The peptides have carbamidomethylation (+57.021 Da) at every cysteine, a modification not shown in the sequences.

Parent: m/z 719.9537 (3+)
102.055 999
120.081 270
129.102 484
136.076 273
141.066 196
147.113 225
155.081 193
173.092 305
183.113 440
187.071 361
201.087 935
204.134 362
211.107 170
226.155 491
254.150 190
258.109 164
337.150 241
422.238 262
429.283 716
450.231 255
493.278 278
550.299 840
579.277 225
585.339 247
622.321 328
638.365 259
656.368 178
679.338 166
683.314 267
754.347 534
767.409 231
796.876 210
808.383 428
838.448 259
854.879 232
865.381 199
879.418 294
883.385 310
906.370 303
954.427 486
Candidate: AS(ph)LGS(ph)LEGEAEAEASS(ph)PKGK
Assignment confidence: high
Also possible: AS(ph)LGS(ph)LEGEAEAEAS(ph)SPKGK [very low]
The site of the modification is ambiguous.
Modifications: phosphorylation on S2, phosphorylation on S5 and phosphorylation on S16
Theoretical neutral mass: 2156.8317 Da
Precursor error: +3.5 ppm
Share of listed intensity explained: 44%
Cleavages seen: 7 of 19
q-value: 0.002
Protein match: Neuroblast differentiation-associated protein AHNAK (AHNAK, Q09666)
Protein positions: 5748-5767
Marked peaks (top candidate): 147.113 [y(1)], 204.134 [y(2)], 429.283 [y(4)], 683.314 [y(6)], 754.347 [y(7)], 883.385 [y(8)], 954.427 [y(9)], 129.102 [y(1)-H2O], 585.339 [y(6)-H3PO4], 656.368 [y(7)-H3PO4], 865.381 [y(8)-H2O], 854.879 [y(17)-H3PO4(2+)], 141.066 [b(2)-H3PO4], 254.150 [b(3)-H3PO4], 906.370 [b(9)-H3PO4], 258.109 [internal GEA], 102.055 [Imm-E]

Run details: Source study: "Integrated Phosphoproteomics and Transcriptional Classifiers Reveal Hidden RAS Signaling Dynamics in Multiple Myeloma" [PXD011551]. Sample source (organism): Homo sapiens. Phosphoproteomics of human multiple myeloma cell lines to study RAS-related signaling. Here two lines, MM.1S and AMO-1, are profiled in three biological replicates each, label-free. Conditions of this sample: health: multiple myeloma; strain: AMO-1; extract: phosphopeptide enrichment (Fe3+-IMAC). Digestion enzyme: trypsin. Instrument = Q Exactive Plus; fragmentation = HCD.